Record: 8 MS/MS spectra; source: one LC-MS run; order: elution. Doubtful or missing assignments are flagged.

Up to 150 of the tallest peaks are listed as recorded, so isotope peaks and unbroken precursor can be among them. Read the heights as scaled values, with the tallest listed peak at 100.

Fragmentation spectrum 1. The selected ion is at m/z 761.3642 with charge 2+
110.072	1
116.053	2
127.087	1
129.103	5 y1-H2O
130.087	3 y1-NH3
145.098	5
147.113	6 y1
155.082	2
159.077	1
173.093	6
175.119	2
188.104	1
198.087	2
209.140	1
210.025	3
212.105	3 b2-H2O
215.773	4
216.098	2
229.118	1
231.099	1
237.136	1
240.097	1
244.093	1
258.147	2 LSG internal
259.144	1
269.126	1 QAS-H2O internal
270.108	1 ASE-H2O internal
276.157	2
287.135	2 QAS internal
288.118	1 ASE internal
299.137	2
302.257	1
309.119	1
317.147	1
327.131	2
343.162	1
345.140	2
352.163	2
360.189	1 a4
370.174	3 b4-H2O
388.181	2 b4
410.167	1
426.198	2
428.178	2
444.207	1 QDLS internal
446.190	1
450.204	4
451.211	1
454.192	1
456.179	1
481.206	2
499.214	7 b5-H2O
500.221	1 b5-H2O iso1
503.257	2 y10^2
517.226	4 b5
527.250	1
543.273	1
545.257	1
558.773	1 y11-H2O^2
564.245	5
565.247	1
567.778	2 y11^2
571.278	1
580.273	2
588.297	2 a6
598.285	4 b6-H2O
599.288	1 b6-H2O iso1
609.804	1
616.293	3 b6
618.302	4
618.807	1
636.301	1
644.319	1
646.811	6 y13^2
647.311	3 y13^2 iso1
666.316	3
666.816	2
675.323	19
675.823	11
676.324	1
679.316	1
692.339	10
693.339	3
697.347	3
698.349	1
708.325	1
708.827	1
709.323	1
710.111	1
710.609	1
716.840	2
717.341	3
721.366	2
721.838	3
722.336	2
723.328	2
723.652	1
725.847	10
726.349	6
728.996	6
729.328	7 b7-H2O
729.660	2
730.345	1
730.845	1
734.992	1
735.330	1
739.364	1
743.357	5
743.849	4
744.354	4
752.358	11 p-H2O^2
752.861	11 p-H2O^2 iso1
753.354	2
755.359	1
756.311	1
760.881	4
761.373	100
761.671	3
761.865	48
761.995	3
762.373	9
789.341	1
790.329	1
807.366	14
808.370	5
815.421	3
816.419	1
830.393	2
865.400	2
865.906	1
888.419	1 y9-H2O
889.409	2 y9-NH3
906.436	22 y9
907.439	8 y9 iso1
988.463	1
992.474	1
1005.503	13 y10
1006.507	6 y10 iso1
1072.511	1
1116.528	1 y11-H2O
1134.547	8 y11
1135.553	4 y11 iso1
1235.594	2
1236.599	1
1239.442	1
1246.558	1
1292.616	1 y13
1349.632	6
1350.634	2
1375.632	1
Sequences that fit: {"TQASEVMAGQDLSGK": "60%", "TQSAEVMAGQDLSGK": "5%", "none of these": "35%"}
Two adjacent residues could be the other way round.

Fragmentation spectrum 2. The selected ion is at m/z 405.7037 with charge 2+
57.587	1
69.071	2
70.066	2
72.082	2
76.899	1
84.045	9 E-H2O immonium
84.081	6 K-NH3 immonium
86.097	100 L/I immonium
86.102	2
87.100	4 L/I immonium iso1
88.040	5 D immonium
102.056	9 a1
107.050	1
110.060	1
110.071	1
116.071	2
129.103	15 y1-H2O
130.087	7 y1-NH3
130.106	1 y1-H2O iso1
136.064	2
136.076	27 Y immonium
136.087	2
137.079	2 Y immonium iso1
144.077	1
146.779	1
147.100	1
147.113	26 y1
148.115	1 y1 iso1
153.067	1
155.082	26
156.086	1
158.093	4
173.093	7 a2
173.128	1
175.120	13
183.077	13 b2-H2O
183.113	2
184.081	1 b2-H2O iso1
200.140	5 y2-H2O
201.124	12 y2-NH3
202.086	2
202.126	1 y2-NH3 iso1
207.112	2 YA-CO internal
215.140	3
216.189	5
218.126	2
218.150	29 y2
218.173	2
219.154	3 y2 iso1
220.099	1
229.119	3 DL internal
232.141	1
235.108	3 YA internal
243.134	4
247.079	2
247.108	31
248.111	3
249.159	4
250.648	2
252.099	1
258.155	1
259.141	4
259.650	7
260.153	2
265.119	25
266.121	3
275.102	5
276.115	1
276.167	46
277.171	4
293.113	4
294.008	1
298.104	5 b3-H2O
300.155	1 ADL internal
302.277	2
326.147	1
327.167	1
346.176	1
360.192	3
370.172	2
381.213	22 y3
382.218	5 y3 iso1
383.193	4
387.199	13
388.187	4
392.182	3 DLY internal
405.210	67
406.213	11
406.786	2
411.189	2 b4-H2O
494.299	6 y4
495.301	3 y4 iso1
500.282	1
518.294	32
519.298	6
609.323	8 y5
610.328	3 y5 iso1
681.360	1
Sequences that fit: {"EADLYAK as its M+1 isotope": "90%"}
Elemental formula: C36H56N8O13 | Matched intensity: 47% | Cleavages seen: 5 of 6

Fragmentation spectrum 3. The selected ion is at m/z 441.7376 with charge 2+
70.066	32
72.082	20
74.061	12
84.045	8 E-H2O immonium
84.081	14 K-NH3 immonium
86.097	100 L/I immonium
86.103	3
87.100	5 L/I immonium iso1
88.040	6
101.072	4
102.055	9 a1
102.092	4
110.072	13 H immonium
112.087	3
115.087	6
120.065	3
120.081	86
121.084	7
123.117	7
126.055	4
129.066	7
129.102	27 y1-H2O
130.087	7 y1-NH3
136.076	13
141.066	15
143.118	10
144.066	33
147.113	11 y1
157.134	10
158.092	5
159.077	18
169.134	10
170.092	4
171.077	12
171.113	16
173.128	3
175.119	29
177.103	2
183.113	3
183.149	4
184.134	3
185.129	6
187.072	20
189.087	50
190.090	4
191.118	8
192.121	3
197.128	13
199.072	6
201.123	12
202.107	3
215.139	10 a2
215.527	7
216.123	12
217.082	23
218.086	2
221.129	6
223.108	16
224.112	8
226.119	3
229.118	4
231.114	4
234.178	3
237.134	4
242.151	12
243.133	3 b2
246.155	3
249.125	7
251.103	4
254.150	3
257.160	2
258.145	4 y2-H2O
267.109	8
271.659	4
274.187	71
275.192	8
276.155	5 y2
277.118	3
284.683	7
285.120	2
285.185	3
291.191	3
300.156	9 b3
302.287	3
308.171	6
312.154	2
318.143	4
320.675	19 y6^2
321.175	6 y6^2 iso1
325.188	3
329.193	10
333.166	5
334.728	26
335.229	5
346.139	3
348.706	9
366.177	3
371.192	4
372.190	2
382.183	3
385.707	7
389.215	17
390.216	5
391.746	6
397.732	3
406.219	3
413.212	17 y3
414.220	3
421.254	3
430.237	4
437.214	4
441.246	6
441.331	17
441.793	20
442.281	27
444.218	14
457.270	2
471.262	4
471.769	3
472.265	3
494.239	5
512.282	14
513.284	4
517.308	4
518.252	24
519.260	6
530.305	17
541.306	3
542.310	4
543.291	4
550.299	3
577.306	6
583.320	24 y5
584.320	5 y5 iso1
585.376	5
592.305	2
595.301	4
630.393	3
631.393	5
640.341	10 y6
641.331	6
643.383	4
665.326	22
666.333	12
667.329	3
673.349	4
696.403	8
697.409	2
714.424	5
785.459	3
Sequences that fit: {"ELGGLHEK": "60%", "none of these": "40%"}

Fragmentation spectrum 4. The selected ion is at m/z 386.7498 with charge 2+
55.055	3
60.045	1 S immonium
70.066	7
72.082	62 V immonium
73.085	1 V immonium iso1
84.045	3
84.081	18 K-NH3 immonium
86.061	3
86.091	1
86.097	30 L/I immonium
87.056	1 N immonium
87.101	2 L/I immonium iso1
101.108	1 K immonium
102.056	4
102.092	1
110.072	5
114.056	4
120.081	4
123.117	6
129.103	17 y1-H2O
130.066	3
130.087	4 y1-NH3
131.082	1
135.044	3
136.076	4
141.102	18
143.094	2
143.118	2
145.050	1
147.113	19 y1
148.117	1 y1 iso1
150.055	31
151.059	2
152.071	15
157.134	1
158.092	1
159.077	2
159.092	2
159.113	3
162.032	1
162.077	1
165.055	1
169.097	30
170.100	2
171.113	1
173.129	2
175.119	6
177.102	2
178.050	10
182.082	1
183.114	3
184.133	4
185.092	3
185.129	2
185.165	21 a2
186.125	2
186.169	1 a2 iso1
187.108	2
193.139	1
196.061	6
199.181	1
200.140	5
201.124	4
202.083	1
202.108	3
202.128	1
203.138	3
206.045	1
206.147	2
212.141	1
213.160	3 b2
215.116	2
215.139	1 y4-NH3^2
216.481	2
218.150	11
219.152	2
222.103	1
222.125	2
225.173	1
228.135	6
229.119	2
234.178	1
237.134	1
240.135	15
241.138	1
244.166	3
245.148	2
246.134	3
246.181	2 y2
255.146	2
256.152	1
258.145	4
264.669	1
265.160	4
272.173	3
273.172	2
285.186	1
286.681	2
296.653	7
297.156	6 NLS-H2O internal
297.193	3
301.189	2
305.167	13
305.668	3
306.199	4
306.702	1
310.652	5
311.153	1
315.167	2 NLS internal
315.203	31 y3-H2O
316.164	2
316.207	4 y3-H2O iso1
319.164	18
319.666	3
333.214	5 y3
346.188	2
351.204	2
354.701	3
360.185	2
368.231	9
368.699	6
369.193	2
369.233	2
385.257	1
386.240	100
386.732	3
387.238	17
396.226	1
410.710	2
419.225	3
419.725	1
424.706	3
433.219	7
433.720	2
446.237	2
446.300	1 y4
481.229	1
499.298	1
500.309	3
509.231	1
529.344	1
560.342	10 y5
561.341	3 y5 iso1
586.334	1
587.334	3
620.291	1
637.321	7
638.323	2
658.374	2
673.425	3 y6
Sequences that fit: {"VINLSVK": "90%"}
Elemental formula: C35H65N9O10 | Matched intensity: 31% | Cleavages seen: 6 of 6

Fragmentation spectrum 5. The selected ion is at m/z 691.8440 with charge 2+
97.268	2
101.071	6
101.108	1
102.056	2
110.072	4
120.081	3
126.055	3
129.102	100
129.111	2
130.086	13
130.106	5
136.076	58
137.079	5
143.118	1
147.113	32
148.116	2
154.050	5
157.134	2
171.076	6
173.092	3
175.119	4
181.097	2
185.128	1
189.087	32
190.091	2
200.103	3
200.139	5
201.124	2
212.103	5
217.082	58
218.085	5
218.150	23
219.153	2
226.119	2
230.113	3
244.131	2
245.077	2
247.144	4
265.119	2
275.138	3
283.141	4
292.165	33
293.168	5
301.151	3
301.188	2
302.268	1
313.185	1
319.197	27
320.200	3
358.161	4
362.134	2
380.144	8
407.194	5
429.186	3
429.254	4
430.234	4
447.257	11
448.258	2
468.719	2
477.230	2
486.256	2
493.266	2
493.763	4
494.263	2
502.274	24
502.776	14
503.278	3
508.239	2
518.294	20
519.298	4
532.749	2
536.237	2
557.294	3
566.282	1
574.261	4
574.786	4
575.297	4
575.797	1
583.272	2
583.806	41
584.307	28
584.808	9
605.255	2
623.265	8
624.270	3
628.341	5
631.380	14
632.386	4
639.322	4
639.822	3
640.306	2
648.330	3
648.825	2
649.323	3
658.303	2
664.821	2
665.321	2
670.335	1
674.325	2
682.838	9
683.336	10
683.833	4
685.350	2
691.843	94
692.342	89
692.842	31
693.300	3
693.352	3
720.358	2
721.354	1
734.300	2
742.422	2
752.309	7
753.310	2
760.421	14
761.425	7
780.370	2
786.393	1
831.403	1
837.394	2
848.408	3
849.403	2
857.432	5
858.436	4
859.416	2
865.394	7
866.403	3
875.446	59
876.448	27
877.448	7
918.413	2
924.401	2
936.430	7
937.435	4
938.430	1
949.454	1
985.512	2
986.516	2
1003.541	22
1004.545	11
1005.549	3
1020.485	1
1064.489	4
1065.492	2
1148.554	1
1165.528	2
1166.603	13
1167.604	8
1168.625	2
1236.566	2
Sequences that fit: unknown

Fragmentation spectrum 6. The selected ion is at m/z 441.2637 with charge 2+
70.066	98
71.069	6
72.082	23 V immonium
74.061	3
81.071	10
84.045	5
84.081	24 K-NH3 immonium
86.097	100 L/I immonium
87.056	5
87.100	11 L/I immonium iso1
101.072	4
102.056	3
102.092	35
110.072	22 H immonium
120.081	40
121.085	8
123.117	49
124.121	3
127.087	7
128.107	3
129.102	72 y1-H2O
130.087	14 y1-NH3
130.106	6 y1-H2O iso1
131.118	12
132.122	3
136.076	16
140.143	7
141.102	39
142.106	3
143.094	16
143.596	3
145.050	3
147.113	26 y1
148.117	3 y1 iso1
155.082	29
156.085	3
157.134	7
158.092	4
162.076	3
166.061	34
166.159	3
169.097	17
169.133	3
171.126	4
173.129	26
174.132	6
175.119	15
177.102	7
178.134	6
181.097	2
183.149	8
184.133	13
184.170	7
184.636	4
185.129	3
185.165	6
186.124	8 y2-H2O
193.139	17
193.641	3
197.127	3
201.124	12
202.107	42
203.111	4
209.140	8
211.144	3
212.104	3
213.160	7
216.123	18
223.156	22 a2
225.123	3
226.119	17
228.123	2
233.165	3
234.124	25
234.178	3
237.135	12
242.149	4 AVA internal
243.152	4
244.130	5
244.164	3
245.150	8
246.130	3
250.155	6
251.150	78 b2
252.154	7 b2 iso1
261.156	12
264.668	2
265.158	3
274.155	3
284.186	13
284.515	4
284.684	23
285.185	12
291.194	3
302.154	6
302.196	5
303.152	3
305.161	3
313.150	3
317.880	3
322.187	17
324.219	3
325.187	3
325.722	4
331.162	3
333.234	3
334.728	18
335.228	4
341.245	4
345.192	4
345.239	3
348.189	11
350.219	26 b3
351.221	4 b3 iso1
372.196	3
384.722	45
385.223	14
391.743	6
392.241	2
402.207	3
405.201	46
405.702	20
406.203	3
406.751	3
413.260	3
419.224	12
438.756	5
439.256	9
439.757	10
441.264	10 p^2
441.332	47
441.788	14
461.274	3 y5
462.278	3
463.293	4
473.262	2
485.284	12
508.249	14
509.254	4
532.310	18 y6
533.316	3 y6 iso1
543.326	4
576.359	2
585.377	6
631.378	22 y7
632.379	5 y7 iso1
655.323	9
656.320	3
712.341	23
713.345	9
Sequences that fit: {"HIVAVASGK": "45%", "none of these": "55%"}

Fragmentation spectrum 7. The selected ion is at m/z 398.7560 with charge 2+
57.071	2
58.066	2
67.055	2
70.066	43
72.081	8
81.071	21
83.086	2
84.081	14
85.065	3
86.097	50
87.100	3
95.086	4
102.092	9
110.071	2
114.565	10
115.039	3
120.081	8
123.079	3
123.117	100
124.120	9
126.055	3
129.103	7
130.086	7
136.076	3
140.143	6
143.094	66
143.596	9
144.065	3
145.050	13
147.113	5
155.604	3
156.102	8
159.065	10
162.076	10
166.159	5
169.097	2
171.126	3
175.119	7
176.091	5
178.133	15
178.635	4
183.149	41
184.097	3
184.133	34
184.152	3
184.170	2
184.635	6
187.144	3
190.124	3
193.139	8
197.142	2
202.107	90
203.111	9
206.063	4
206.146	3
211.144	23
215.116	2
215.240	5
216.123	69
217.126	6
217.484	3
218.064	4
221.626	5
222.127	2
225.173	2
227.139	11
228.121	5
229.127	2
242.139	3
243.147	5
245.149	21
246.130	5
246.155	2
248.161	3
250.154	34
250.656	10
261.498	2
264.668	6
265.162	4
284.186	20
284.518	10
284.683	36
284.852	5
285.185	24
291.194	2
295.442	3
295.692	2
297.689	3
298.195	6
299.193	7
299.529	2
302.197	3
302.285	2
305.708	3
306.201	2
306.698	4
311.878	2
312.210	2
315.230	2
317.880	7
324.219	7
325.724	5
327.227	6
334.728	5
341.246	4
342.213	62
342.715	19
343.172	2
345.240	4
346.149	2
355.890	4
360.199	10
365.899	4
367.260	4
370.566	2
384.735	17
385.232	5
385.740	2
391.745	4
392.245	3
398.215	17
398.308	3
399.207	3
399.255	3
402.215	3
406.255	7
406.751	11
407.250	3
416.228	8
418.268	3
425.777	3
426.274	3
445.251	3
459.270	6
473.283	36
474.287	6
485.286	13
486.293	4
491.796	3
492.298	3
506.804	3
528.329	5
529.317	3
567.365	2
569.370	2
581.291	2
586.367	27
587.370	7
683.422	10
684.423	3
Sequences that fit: unknown

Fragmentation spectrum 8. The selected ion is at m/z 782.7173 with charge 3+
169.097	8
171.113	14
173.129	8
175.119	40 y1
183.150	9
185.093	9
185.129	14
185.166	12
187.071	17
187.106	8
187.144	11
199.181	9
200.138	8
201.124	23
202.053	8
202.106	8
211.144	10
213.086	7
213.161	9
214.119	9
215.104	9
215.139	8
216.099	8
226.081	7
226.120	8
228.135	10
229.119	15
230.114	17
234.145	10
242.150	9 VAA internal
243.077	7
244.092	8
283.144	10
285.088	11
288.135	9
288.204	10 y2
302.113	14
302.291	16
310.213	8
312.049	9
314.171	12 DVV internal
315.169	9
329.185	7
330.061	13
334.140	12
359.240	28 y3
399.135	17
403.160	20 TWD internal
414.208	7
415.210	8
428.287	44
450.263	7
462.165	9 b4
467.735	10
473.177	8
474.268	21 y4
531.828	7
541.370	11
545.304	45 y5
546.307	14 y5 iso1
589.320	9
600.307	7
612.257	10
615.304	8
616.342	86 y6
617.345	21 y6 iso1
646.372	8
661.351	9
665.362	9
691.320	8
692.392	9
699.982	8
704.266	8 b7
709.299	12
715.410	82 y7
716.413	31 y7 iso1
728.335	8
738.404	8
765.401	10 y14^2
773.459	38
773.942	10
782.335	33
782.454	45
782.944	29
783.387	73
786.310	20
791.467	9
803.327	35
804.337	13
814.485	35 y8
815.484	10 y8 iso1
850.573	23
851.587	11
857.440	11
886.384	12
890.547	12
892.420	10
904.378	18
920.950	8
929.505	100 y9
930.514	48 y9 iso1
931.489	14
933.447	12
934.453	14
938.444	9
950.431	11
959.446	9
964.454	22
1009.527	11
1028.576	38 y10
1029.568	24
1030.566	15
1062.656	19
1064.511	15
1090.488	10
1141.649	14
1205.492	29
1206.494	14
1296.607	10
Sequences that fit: {"AM(+15.99)NEAGNITWDVVDVVAADALR": "99%"}
Elemental formula: C100H160N28O35S | Matched intensity: 34% | Cleavages seen: 13 of 21

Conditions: Proteins were digested with trypsin. The measurements used Q Exactive HF-X as the mass spectrometer and HCD for fragmentation.